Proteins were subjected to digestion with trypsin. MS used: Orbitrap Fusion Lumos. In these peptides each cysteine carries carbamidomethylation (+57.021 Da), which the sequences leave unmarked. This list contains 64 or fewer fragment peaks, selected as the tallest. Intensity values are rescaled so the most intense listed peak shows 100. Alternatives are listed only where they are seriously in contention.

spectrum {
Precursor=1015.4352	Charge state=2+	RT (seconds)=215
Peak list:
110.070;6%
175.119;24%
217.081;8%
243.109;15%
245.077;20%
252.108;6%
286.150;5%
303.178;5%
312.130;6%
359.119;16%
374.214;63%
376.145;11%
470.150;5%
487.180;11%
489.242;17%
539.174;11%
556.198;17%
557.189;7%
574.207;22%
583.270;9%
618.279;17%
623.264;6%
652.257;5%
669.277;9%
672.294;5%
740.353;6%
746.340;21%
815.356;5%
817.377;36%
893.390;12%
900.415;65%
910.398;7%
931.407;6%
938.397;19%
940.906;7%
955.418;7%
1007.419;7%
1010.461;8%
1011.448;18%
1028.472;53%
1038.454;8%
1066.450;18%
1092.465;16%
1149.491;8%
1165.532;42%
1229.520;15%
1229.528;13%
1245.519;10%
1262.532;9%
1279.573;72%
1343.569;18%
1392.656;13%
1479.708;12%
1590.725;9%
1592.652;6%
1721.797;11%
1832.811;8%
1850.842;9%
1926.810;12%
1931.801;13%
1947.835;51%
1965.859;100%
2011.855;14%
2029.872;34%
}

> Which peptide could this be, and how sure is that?
DENQSINHQM[Oxidation]AQEDAQR (confidence 99%)

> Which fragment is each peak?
{"y1": 175.119, "y2": 303.178, "y3": 374.214, "y4": 489.242, "y5": 618.279, "y6": 746.340, "y7": 817.377, "y9": 1092.465, "y10": 1229.528, "y11": 1343.569, "y11++": 672.294, "y15++": 893.390, "b2": 245.077, "b3": 359.119, "b4": 487.180, "b5": 574.207, "b8": 938.397, "b9": 1066.450, "y2-NH3": 286.150, "y8-CH4SO": 900.415, "y9-CH4SO": 1028.472, "y10-CH4SO": 1165.532, "y11-CH4SO": 1279.573, "y12-CH4SO": 1392.656, "y15-CH4SO": 1721.797, "y16-CH4SO": 1850.842, "b4-NH3": 470.150, "b5-H2O": 556.198, "b5-NH3": 557.189, "b6-H2O": 669.277, "b10-CH4SO": 1149.491, "b14-CH4SO": 1592.652, "a2": 217.081, "a8": 910.398, "a9": 1038.454, "immonium H": 110.070}